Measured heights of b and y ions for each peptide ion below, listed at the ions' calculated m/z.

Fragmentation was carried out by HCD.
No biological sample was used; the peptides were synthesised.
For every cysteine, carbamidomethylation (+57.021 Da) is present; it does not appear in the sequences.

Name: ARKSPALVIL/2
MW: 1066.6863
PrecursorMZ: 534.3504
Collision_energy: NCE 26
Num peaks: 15
132.102 3 y1
228.146 1 b2
245.186 26 y2
306.185 1 b6(2+)
344.254 2 y3
362.727 15 b7(2+)
412.261 100 b8(2+)
443.272 2 b4
457.338 1 y4
468.803 82 b9(2+)
611.362 4 b6
625.428 1 y6
724.446 18 b7
823.515 48 b8
936.599 3 b9

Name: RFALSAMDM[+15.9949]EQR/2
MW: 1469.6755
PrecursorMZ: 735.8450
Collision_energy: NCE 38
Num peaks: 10
175.119 100 y1
303.178 61 y2
304.177 7 b2
432.220 10 y3
488.298 7 b4
575.330 6 b5
579.255 3 y4
646.367 15 b6
777.408 10 b7
892.435 74 b8

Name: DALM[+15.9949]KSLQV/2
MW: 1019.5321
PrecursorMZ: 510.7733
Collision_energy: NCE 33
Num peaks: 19
118.086 48 y1
187.071 100 b2
246.145 25 y2
300.155 59 b3
331.663 6 b6(2+)
361.199 1 y6(2+)
388.205 2 b7(2+)
417.741 19 y7(2+)
446.261 2 y4
447.191 41 b4
452.234 2 b8(2+)
453.260 1 y8(2+)
574.356 44 y5
575.286 12 b5
662.318 46 b6
721.391 56 y6
775.402 25 b7
834.475 20 y7
903.460 8 b8

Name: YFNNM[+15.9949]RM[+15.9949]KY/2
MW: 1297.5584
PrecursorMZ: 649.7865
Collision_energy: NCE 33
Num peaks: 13
182.081 11 y1
310.176 24 y2
311.139 86 b2
425.182 26 b3
437.699 14 y6(2+)
494.721 46 y7(2+)
559.250 28 b8(2+)
568.255 100 y8(2+)
613.313 17 y4
842.361 12 b6
874.391 41 y6
988.434 76 y7
1135.502 20 y8

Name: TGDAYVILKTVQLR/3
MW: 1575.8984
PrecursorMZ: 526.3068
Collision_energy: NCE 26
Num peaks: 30
159.076 40 b2
175.119 2 y1
258.169 1 y4(2+)
274.103 26 b3
288.203 1 y2
308.692 1 y5(2+)
345.140 7 b4
372.740 5 y6(2+)
416.262 4 y3
429.282 6 y7(2+)
481.271 1 b9(2+)
485.824 14 y8(2+)
508.204 3 b5
515.330 4 y4
531.795 1 b10(2+)
535.358 28 y9(2+)
607.272 3 b6
616.378 15 y5
616.890 40 y10(2+)
652.408 44 y11(2+)
709.922 100 y12(2+)
720.356 2 b7
738.433 89 y13(2+)
744.473 8 y6
833.440 1 b8
857.557 6 y7
961.535 1 b9
970.641 4 y8
1062.583 1 b10
1069.709 1 y9

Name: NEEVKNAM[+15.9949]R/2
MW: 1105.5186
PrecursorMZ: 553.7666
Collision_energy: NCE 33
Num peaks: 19
175.119 29 y1
244.093 100 b2
318.168 9 y5(2+)
322.154 4 y2
367.703 14 y6(2+)
373.135 85 b3
393.191 13 y3
393.193 13 b7(2+)
432.224 33 y7(2+)
472.204 14 b4
496.745 30 y8(2+)
507.234 63 y4
600.299 2 b5
635.329 70 y5
714.342 3 b6
734.398 44 y6
785.379 4 b7
863.440 42 y7
932.414 3 b8